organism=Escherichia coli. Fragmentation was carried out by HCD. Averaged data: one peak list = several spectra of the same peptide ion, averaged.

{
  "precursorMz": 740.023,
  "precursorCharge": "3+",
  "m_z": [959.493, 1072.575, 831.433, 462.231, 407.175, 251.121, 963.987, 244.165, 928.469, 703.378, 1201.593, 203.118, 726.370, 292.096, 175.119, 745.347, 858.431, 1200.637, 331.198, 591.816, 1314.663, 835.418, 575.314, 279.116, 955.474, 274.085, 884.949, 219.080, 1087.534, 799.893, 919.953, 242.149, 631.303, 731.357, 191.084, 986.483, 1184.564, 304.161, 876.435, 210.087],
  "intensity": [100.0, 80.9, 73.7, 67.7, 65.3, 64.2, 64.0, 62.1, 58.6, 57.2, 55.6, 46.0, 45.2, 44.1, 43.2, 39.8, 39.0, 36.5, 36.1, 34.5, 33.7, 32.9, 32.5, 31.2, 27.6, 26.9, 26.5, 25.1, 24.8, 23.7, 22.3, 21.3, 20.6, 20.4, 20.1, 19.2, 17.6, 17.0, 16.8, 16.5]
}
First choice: GSM[+15.9949]ASVAFHLNTQLNNGESPK (prob. 0.99)
PTMs: oxidation on M3
Protein's organism: Escherichia coli
Peak assignments: 244.165 y2 +PK | 331.198 y3 +S | 631.303 y6 +NGE | 745.347 y7 +N | 858.431 y8 +L | 986.483 y9 +Q | 1087.534 y10 +T | 1314.663 y12 +LN | 726.370 y13^2 +H | 799.893 y14^2 +F | 835.418 y15^2 +A | 884.949 y16^2 +V | 928.469 y17^2 +S | 963.987 y18^2 +A | 292.096 b3 +GSM[+15.9949] | 1184.564 y11-NH3 | 876.435 y16-NH3^2 | 919.953 y17-NH3^2 | 955.474 y18-NH3^2 | 274.085 b3-H2O | 191.084 int. M[+15.9949]A-CO | 219.080 int. M[+15.9949]A | 242.149 int. QL